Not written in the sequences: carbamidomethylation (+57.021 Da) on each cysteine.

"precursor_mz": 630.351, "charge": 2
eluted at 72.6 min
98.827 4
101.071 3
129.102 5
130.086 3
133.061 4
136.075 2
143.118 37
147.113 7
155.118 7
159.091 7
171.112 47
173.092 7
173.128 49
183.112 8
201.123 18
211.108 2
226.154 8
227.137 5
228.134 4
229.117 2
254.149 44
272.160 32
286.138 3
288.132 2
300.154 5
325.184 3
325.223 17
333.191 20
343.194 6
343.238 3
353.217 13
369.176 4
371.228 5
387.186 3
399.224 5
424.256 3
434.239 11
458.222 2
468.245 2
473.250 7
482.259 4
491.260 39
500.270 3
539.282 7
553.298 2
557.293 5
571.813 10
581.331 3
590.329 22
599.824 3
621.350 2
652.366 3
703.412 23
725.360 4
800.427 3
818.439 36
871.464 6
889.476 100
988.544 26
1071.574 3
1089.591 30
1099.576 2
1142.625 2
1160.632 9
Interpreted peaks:
m/z 147.113: y1
m/z 333.191: y2
m/z 434.239: y3
m/z 491.260: y4
m/z 590.329: y5
m/z 703.412: y6
m/z 818.439: y7
m/z 889.476: y8
m/z 988.544: y9
m/z 1089.591: y10
m/z 1160.632: y11
m/z 171.112: b2
m/z 272.160: b3
m/z 371.228: b4
m/z 557.293: b6
m/z 129.102: y1-H2O
m/z 130.086: y1-NH3
m/z 473.250: y4-H2O
m/z 800.427: y7-H2O
m/z 871.464: y8-H2O
m/z 1071.574: y10-H2O
m/z 1142.625: y11-H2O
m/z 571.813: y11-H2O²⁺
m/z 254.149: b3-H2O
m/z 353.217: b4-H2O
m/z 424.256: b5-H2O
m/z 539.282: b6-H2O
m/z 652.366: b7-H2O
m/z 143.118: a2
m/z 621.350: p-H2O²⁺
m/z 173.092: internal AT
m/z 173.128: internal TV-CO
m/z 183.112: internal TV-H2O
m/z 201.123: internal TV
m/z 229.117: internal DL
m/z 286.138: internal VAD
m/z 288.132: internal TW
m/z 300.154: internal ADL
m/z 343.194: internal ATVA
m/z 387.186: internal TVAD
m/z 399.224: internal VADL
m/z 159.091: imm(W)
Plausible peptides:
- VATVADLVGTWK, probability 99%
Share of listed intensity explained: 88%; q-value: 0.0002; Protein match: DUF4923 domain-containing protein (PBR_0721, D8DW53); Order taken from the database: none

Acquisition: Sample source (organism): Segatella baroniae B14. Recorded for this sample: strain: B14; material: cells; medium: M2-B. The digest was prepared with trypsin. These are HCD spectra acquired on Q Exactive HF.